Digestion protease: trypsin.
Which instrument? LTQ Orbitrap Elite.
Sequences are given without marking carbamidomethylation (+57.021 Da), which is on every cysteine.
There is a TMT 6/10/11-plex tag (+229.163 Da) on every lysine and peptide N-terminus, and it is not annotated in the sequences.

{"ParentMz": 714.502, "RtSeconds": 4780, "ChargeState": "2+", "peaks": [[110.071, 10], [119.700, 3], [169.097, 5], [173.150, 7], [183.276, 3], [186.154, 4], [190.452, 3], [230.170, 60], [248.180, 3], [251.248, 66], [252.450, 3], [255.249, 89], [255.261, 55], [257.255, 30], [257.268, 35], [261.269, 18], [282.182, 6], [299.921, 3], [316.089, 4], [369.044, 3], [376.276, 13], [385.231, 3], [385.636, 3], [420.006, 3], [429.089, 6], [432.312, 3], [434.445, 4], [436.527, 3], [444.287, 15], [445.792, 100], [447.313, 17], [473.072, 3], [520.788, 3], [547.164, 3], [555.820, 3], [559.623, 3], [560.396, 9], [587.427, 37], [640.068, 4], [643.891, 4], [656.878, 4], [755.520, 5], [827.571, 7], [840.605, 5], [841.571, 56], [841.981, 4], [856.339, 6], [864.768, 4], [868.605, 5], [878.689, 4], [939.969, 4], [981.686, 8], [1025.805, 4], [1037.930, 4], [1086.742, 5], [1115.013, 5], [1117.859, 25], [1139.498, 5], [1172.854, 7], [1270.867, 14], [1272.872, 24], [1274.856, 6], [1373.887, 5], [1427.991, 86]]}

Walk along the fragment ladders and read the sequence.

Precursor at m/z 714.502 and 2+, hence neutral mass 1426.989 Da.

Here is the y series, read from the C-terminus and starting from water plus a proton (19.018):
y1 376.276: +357.258 = K(+229.16)
y2 447.313: +71.037 = A
y3 560.396: +113.083 = L/I
y? 841.571: +281.175 = a gap, left open
From the last y ion to the whole peptide (MH+): 586.43 = K(+229.16) with the terminal +229.16

b series, N-terminal residue first, counted from a proton (1.007):
b1 587.427: +586.420 = K(+229.16) with the terminal +229.16
b3 755.520: +168.093 = a gap consistent with A + P
b4 868.605: +113.085 = L/I
b5 981.686: +113.081 = L/I
Interval from the last b ion to the full peptide (MH+ less H2O): 428.30 = a gap consistent with A + K(+229.16)

Combined: K(168.093 Da)LLAK. These steps give only the mass of each gap. Any L could be I.

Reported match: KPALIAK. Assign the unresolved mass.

- PA: calculated 168.090, observed 168.093
The whole peptide comes to 1426.984 Da, against 1426.989 measured.

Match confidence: fairly confident
Matched peaks: {"whole tag": 230.170, "y(1)": 376.276, "y(2)": 447.313, "y(3)": 560.396, "b(1)": 587.427, "b(3)": 755.520, "a(4)": 840.605, "y(6)": 841.571, "b(4)": 868.605, "b(5)": 981.686, "p": 1427.991}